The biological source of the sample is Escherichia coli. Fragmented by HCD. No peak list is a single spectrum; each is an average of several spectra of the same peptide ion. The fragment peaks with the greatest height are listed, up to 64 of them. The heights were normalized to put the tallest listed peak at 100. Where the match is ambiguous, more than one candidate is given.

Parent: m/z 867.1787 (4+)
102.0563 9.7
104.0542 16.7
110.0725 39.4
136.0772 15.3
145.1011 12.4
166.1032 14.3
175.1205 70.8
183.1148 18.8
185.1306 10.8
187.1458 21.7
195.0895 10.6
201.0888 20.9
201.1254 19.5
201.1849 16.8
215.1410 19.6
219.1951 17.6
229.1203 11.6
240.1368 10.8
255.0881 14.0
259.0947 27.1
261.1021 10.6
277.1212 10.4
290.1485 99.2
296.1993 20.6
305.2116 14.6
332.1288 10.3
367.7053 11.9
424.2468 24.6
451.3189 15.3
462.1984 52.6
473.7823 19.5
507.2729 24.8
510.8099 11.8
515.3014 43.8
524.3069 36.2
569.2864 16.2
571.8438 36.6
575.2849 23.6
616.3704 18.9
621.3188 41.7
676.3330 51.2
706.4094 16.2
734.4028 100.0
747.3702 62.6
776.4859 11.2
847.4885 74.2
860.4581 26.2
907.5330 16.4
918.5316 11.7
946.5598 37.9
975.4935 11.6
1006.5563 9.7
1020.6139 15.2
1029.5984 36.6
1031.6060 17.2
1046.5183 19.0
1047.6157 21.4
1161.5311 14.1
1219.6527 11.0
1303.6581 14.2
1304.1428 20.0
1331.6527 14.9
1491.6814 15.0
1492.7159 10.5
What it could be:
- (+304.21)-SDGGLLVTLAEMAFAGHC(+57.02)GIDADIATLGDDR (99%)
Formula: C140[13C]7H237N40[15N]O51S2
Calculated mass: 3464.6859 Da
Intensity explained: 67%
From protein: Phosphoribosylformylglycinamidine synthase (purL, P15254)
Protein positions: 886-916
Fragment annotation:
102.0563 9.7 = immonium E
104.0542 16.7 = immonium M
110.0725 39.4 = immonium H
136.0772 15.3 = none
145.1011 12.4 = none
166.1032 14.3 = none
175.1205 70.8 = y1
183.1148 18.8 = int VT-H2O
185.1306 10.8 = int LA
187.1458 21.7 = int TL-CO
195.0895 10.6 = int GH
201.0888 20.9 = int AE
201.1254 19.5 = int VT
201.1849 16.8 = none
215.1410 19.6 = int TL
219.1951 17.6 = none
229.1203 11.6 = int ID
240.1368 10.8 = none
255.0881 14.0 = none
259.0947 27.1 = none
261.1021 10.6 = none
277.1212 10.4 = none
290.1485 99.2 = y2
296.1993 20.6 = none
305.2116 14.6 = intact tag
332.1288 10.3 = int AEM
367.7053 11.9 = none
424.2468 24.6 = none
451.3189 15.3 = none
462.1984 52.6 = y4
473.7823 19.5 = none
507.2729 24.8 = b2
510.8099 11.8 = none
515.3014 43.8 = none
524.3069 36.2 = none
569.2864 16.2 = none
571.8438 36.6 = none
575.2849 23.6 = y5
616.3704 18.9 = none
621.3188 41.7 = b4
676.3330 51.2 = y6
706.4094 16.2 = a5
734.4028 100.0 = b5
747.3702 62.6 = y7
776.4859 11.2 = none
847.4885 74.2 = b6
860.4581 26.2 = y8
907.5330 16.4 = none
918.5316 11.7 = none
946.5598 37.9 = b7
975.4935 11.6 = y9
1006.5563 9.7 = none
1020.6139 15.2 = none
1029.5984 36.6 = b8-H2O
1031.6060 17.2 = none
1046.5183 19.0 = y10
1047.6157 21.4 = b8
1161.5311 14.1 = none
1219.6527 11.0 = none
1303.6581 14.2 = b23(2+)
1304.1428 20.0 = b23(2+) iso1
1331.6527 14.9 = y13
1491.6814 15.0 = y14
1492.7159 10.5 = none